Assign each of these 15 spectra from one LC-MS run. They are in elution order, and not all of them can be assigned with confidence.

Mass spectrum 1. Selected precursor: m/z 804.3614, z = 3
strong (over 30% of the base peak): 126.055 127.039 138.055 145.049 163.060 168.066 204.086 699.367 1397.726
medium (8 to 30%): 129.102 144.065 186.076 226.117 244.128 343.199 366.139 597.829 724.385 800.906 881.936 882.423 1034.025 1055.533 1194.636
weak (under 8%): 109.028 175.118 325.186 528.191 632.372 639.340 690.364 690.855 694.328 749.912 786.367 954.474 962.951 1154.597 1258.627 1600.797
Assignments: 175.118 (y(1)), 244.128 (b(2)), 343.199 (b(3)), 226.117 (b(2)-18), 325.186 (b(3)-18), 138.055 (HexNAc fragment), 144.065 (HexNAc fragment), 168.066 (HexNAc-2H2O), 186.076 (HexNAc-H2O), 204.086 (HexNAc), 366.139 (HexHexNAc), 528.191 (Hex2HexNAc), 597.829 (Y0(2+)), 699.367 (Y1(2+)), 800.906 (Y2(2+)), 881.936 (Y3(2+)), 962.951 (Y4(2+)), 1194.636 (Y0), 1397.726 (Y1), 1600.797 (Y2)
Proposed peptides:
1) DKVTFIN(+1216.42)TTR, 90%
Monoisotopic mass: 2410.0633 Da; Share of listed intensity explained: 66%; Order not fixed by the main ion series: D1-K2, T4-T9

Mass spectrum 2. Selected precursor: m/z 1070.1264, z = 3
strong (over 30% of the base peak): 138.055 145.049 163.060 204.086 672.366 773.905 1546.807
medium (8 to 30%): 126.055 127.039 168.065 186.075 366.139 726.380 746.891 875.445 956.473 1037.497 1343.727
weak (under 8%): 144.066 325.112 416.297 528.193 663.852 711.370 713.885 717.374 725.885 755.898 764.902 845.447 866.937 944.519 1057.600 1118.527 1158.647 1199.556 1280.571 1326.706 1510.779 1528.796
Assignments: 416.297 (y(3)), 845.447 (y(7)), 944.519 (y(8)), 1057.600 (y(9)), 1158.647 (y(10)), 138.055 (HexNAc fragment), 144.066 (HexNAc fragment), 168.065 (HexNAc-2H2O), 186.075 (HexNAc-H2O), 204.086 (HexNAc), 366.139 (HexHexNAc), 528.193 (Hex2HexNAc), 672.366 (Y0(2+)), 773.905 (Y1(2+)), 875.445 (Y2(2+)), 956.473 (Y3(2+)), 1037.497 (Y4(2+)), 1118.527 (Y5(2+)), 1343.727 (Y0), 1546.807 (Y1)
Proposed peptides:
1) N(+1864.63)ATLVNEADKLR, 90%
Monoisotopic mass: 3207.3546 Da; Share of listed intensity explained: 62%; Protein match: Aminopeptidase N (Anpep, P97449); Order not fixed by the main ion series: N1-A2, N6-D9, K10-R12

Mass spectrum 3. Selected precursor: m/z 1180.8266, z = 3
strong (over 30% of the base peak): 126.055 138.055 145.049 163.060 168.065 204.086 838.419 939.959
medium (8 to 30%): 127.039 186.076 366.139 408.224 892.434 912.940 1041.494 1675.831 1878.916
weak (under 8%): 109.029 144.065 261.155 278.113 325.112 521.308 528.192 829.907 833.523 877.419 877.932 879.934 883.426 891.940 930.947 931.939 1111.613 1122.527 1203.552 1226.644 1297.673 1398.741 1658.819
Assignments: 261.155 (y(2)), 408.224 (y(3)), 521.308 (y(4)), 833.523 (y(7)), 1111.613 (y(9)), 1226.644 (y(10)), 1297.673 (y(11)), 278.113 (b(2)), 138.055 (HexNAc fragment), 144.065 (HexNAc fragment), 168.065 (HexNAc-2H2O), 186.076 (HexNAc-H2O), 204.086 (HexNAc), 366.139 (HexHexNAc), 528.192 (Hex2HexNAc), 838.419 (Y0(2+)), 939.959 (Y1(2+)), 1041.494 (Y2(2+)), 1122.527 (Y3(2+)), 1203.552 (Y4(2+)), 1675.831 (Y0), 1878.916 (Y1)
Proposed peptides:
1) N(+1864.63)YTADYDKALIFNK, 90%
Monoisotopic mass: 3539.4595 Da; Share of listed intensity explained: 62%; Protein match: Erlin-2 (Erlin2, Q8BFZ9); Order not fixed by the main ion series: N1-Y2, Y6-D7, K8-L10, N13-K14

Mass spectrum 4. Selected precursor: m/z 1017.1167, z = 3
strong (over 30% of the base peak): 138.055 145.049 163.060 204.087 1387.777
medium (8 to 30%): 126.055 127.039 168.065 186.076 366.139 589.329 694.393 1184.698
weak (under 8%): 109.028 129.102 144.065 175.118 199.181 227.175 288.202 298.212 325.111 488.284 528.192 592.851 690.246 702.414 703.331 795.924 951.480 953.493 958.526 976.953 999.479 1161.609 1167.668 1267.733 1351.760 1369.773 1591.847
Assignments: 175.118 (y(1)), 288.202 (y(2)), 488.284 (y(4)), 589.329 (y(5)), 702.414 (y(6)), 958.526 (y(9)), 227.175 (b(2)), 298.212 (b(3)), 199.181 (a(2)), 138.055 (HexNAc fragment), 144.065 (HexNAc fragment), 168.065 (HexNAc-2H2O), 186.076 (HexNAc-H2O), 204.087 (HexNAc), 366.139 (HexHexNAc), 528.192 (Hex2HexNAc), 592.851 (Y0(2+)), 694.393 (Y1(2+)), 795.924 (Y2(2+)), 1184.698 (Y0), 1387.777 (Y1)
Proposed peptides:
1) LLAAN(+1864.63)ITAELR, 90%
Monoisotopic mass: 3048.3266 Da; Share of listed intensity explained: 63%; Protein match: NPC1-like intracellular cholesterol transporter 1 (Npc1l1, Q6T3U4); Order not fixed by the main ion series: A4-N5, A8-E9

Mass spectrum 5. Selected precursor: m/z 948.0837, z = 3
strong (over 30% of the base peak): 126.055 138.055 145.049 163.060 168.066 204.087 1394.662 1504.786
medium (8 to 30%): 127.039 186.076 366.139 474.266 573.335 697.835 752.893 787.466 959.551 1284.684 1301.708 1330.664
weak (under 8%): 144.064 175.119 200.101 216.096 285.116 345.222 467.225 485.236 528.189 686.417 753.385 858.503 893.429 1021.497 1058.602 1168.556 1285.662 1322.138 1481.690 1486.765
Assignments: 175.119 (y(1)), 345.222 (y(3)), 474.266 (y(4)), 573.335 (y(5)), 686.417 (y(6)), 787.466 (y(7)), 858.503 (y(8)), 959.551 (y(9)), 216.096 (a(2)), 138.055 (HexNAc fragment), 144.064 (HexNAc fragment), 168.066 (HexNAc-2H2O), 186.076 (HexNAc-H2O), 204.087 (HexNAc), 366.139 (HexHexNAc), 528.189 (Hex2HexNAc), 752.893 (Y1(2+)), 1301.708 (Y0), 1504.786 (Y1)
Proposed peptides:
1) EN(+1540.53)VTATLVELGR, 90%
Monoisotopic mass: 2841.2272 Da; Share of listed intensity explained: 57%; Order not fixed by the main ion series: E1-V3, L10-G11

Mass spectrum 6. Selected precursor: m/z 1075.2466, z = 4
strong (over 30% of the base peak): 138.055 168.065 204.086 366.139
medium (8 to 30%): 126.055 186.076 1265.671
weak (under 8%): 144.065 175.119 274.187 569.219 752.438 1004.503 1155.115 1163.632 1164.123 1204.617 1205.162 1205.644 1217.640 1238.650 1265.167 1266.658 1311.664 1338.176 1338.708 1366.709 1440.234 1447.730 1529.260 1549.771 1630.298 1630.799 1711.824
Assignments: 175.119 (y(1)), 274.187 (y(2)), 1004.503 (y(8)), 1204.617 (y(10)), 752.438 (b(6)), 138.055 (HexNAc fragment), 144.065 (HexNAc fragment), 168.065 (HexNAc-2H2O), 186.076 (HexNAc-H2O), 204.086 (HexNAc), 366.139 (HexHexNAc), 1163.632 (Y0(2+)), 1265.167 (Y1(2+)), 1366.709 (Y2(2+)), 1447.730 (Y3(2+)), 1265.671 (Y1(2+)+i)
Proposed peptides:
1) KYFSIIKN(+1971.72)QTVPFLEEDVR, 90%
Monoisotopic mass: 4296.9558 Da; Share of listed intensity explained: 87%; Protein match: Angiotensin-converting enzyme 2 (Ace2, Q8R0I0); Order not fixed by the main ion series: K1-I6, K7-Q9, T10-V11, P12-D17

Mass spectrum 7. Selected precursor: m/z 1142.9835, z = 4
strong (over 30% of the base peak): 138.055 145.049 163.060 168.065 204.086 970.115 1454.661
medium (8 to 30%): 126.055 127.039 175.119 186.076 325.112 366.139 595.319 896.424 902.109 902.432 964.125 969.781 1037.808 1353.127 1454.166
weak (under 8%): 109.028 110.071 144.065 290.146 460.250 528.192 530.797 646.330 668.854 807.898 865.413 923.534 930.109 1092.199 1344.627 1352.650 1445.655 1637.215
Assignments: 175.119 (y(1)), 290.146 (y(2)), 460.250 (y(4)), 646.330 (y(5)), 923.534 (b(9)), 530.797 (b(10)(2+)), 595.319 (b(11)(2+)), 668.854 (b(12)(2+)), 807.898 (b(14)(2+)), 865.413 (b(15)(2+)), 138.055 (HexNAc fragment), 144.065 (HexNAc fragment), 168.065 (HexNAc-2H2O), 186.076 (HexNAc-H2O), 204.086 (HexNAc), 366.139 (HexHexNAc), 528.192 (Hex2HexNAc), 969.781 (Y1(3+)), 1352.650 (Y0(2+)), 1454.166 (Y1(2+)), 110.071 (immonium H), 970.115 (Y1(3+)+i), 1454.661 (Y1(2+)+i)
Proposed peptides:
1) GDTVARPLLHEFYDDN(+1864.63)NTWGIDR, 90%
Monoisotopic mass: 4567.9019 Da; Share of listed intensity explained: 62%; Protein match: Sucrase-isomaltase, intestinal (Mgam, A0A571BF69); Order not fixed by the main ion series: G1-L9, Y13-D14, N16-T18, G20-I21

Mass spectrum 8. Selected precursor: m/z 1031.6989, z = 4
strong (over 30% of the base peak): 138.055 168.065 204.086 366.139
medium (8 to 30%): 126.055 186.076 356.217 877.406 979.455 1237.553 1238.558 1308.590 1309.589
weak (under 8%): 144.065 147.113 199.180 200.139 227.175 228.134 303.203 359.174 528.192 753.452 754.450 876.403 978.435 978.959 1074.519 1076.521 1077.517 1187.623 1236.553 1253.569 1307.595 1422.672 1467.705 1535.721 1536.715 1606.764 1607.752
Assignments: no ion series assigned
Proposed peptides: no peptide assigned

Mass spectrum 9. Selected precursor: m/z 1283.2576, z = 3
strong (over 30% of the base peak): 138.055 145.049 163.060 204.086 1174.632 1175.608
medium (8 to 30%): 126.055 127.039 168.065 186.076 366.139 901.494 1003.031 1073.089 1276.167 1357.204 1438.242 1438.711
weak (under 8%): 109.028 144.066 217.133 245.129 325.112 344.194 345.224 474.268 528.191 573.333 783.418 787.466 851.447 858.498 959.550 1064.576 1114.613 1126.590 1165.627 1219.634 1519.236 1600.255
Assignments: 345.224 (y(3)), 474.268 (y(4)), 573.333 (y(5)), 787.466 (y(7)), 858.498 (y(8)), 959.550 (y(9)), 901.494 (y(16)(2+)), 245.129 (b(2)), 344.194 (b(3)), 217.133 (a(2)), 138.055 (HexNAc fragment), 144.066 (HexNAc fragment), 168.065 (HexNAc-2H2O), 186.076 (HexNAc-H2O), 204.086 (HexNAc), 366.139 (HexHexNAc), 528.191 (Hex2HexNAc), 783.418 (Y1(3+)), 1073.089 (Y0(2+)), 1174.632 (Y1(2+)), 1276.167 (Y2(2+)), 1357.204 (Y3(2+)), 1519.236 (Y5(2+))
Proposed peptides:
1) FPVPFQKEN(+1702.58)VTATLVELGR, 90%
Monoisotopic mass: 3846.7443 Da; Share of listed intensity explained: 63%; Order not fixed by the main ion series: F1-P2, P4-V10, T13-L14, L17-R19

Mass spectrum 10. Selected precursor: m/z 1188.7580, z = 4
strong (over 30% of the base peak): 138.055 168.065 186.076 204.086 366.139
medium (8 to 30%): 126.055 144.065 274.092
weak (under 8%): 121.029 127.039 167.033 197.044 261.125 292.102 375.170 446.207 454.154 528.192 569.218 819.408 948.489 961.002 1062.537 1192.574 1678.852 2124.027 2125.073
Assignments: 261.125 (b(2)), 375.170 (b(3)), 446.207 (b(4)), 819.408 (b(7)), 138.055 (HexNAc fragment), 144.065 (HexNAc fragment), 168.065 (HexNAc-2H2O), 186.076 (HexNAc-H2O), 204.086 (HexNAc), 274.092 (NeuAc-H2O), 292.102 (NeuAc), 366.139 (HexHexNAc), 528.192 (Hex2HexNAc), 961.002 (Y0(2+)), 1062.537 (Y1(2+)), 2124.027 (Y1)
Proposed peptides:
1) LM(+15.99)NAPLYLAEWQNITK carrying about 2831 Da of N-glycan of unsettled composition, 90%

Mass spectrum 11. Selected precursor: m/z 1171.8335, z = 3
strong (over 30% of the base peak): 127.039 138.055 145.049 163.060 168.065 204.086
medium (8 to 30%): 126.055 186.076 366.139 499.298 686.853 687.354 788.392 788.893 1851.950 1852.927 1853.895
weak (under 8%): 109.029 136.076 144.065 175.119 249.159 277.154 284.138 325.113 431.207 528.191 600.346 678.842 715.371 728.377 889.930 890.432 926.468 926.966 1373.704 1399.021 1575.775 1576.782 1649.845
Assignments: no ion series assigned
Proposed peptides: no reliable match

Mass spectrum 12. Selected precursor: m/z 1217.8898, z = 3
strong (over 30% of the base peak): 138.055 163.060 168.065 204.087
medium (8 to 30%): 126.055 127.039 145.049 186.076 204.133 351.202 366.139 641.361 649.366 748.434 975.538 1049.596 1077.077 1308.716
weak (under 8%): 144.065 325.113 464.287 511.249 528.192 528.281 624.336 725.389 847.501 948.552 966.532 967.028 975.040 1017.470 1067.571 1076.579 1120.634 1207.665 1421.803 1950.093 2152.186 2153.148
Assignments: 204.133 (y(2)), 351.202 (y(3)), 464.287 (y(4)), 649.366 (y(6)), 748.434 (y(7)), 847.501 (y(8)), 948.552 (y(9)), 1049.596 (y(10)), 1120.634 (y(11)), 1207.665 (y(12)), 1308.716 (y(13)), 1421.803 (y(14)), 528.281 (b(5)), 641.361 (b(6)), 511.249 (b(5)-17), 624.336 (b(6)-17), 725.389 (b(7)-17), 138.055 (HexNAc fragment), 144.065 (HexNAc fragment), 168.065 (HexNAc-2H2O), 186.076 (HexNAc-H2O), 204.087 (HexNAc), 366.139 (HexHexNAc), 528.192 (Hex2HexNAc), 975.040 (Y0(2+)), 1076.579 (Y1(2+)), 975.538 (Y0(2+)+i), 1077.077 (Y1(2+)+i)
Proposed peptides:
1) LTAQN(+1702.58)ITSATTVVGQIFGK, 90%
Monoisotopic mass: 3650.6443 Da; Share of listed intensity explained: 72%; Protein match: Adhesion G-protein coupled receptor G7 (Adgrg7, Q8BM96); Order not fixed by the main ion series: L1-N5, G14-Q15, G18-K19

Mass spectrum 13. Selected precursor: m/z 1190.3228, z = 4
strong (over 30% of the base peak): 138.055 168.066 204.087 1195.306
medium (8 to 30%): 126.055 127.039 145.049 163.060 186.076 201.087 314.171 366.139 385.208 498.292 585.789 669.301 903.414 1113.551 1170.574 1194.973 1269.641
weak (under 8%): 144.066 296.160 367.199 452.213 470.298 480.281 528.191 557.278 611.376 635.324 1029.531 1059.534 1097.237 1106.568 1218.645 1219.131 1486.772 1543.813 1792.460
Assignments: no ion series assigned
Proposed peptides: no confident match

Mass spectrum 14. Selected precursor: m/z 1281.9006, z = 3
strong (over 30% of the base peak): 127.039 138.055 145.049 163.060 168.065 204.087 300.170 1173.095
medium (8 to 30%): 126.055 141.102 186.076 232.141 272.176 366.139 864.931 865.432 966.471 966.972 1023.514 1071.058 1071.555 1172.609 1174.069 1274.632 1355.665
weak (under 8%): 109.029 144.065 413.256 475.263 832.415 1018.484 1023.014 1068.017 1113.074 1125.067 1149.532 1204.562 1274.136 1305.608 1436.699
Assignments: 232.141 (y(2)), 475.263 (y(4)), 832.415 (y(7)), 1018.484 (y(9)), 1204.562 (y(10)), 1305.608 (y(11)), 864.931 (y(15)(2+)), 300.170 (b(2)), 413.256 (b(3)), 272.176 (a(2)), 138.055 (HexNAc fragment), 144.065 (HexNAc fragment), 168.065 (HexNAc-2H2O), 186.076 (HexNAc-H2O), 204.087 (HexNAc), 366.139 (HexHexNAc), 1071.058 (Y0(2+)), 1274.136 (Y2(2+)), 865.432 (y(15)(2+)+i), 1071.555 (Y0(2+)+i), 1274.632 (Y2(2+)+i)
Proposed peptides:
1) LWLPVN(+1702.58)LTWADLEDKDGR, 90%
Monoisotopic mass: 3842.6766 Da; Share of listed intensity explained: 51%; Protein match: Ceramide synthase 2 (Cers2, Q924Z4); Order not fixed by the main ion series: L1-W2, P4-L7, A10-D11, L12-D14, K15-D16, G17-R18

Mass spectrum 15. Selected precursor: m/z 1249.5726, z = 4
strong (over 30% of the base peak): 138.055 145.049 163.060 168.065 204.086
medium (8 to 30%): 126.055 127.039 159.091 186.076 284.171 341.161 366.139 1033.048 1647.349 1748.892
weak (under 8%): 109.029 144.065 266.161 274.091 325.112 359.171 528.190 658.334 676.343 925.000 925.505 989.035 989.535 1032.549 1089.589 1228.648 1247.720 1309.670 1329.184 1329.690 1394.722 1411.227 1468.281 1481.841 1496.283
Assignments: no ion series assigned
Proposed peptides: no peptide assigned

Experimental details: The sample was prepared from Mus musculus. Conditions of this sample: genotype: wild type; material: intestine; extract: integral membrane fraction (carbonate-extracted); time: adult. Protein digestion was performed with trypsin.